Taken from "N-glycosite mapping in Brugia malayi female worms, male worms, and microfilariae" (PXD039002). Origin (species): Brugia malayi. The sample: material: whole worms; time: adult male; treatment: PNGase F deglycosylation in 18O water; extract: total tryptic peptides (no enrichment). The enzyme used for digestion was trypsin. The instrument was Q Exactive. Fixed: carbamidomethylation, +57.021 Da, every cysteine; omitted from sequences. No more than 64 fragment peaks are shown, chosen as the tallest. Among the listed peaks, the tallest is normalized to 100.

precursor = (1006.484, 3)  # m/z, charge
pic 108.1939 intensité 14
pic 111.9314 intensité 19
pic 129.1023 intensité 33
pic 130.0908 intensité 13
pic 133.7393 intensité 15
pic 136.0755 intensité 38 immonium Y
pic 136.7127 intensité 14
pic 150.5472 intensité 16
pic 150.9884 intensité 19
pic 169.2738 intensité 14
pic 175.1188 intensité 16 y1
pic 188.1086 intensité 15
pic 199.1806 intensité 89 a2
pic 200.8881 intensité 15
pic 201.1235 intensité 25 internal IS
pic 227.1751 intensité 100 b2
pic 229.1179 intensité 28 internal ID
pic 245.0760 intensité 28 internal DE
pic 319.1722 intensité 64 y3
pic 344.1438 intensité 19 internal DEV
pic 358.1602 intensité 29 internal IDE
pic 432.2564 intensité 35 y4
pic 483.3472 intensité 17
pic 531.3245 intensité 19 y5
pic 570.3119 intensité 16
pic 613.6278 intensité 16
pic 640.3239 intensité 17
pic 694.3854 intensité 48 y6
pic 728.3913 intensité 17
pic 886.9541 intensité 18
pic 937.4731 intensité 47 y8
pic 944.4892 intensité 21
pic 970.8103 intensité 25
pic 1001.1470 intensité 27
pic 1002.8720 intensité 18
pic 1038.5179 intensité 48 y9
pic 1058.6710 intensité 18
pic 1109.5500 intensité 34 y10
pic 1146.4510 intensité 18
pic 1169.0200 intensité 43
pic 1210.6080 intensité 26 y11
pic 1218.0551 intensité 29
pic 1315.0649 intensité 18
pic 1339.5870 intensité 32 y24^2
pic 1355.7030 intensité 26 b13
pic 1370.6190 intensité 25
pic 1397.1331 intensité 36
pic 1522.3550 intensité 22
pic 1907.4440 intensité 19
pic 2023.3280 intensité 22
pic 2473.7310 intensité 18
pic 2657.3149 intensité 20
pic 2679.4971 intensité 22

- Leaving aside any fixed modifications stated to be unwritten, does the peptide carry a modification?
  None.

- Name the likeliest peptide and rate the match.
  ILIDEVSDADKGVYECTATNEYVISGR (confident)

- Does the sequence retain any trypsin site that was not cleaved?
  No cut occurred after K11, so the count is 1.

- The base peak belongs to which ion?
  The ion b2 accounts for m/z 227.1751: the first 2 residues (IL), charge 1+.

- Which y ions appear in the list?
  y1, y3, y4, y5, y6, y8, y9, y10, y11 and y24.

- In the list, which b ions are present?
  b2 and b13.